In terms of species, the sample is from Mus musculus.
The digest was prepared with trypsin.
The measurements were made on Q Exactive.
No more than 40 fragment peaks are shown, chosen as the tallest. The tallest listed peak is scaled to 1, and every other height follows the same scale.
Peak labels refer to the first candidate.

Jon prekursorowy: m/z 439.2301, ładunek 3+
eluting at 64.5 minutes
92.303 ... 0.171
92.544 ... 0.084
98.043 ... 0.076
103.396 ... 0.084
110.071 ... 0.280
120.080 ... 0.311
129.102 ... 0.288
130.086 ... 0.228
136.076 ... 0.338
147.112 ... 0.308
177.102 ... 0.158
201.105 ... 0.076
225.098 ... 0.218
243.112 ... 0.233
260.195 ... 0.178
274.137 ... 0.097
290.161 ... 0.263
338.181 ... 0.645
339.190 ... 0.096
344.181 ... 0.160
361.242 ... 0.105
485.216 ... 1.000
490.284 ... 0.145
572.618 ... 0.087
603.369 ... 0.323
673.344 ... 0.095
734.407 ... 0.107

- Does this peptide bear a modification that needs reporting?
  Yes - oxidation on M4.

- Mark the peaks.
  147.112  y1
260.195  y2
361.242  y3
490.284  y4
603.369  y5
734.407  y6
225.098  b2
338.181  b3
485.216  b4
243.112  b4^2+
129.102  y1-H2O
130.086  y1-NH3
344.181  internal-LET
110.071  imm H

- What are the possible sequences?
  HSLM[+15.9949]PMLETLK
Chance of being right: 0.99

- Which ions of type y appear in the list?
  y1, y2, y3, y4, y5 and y6.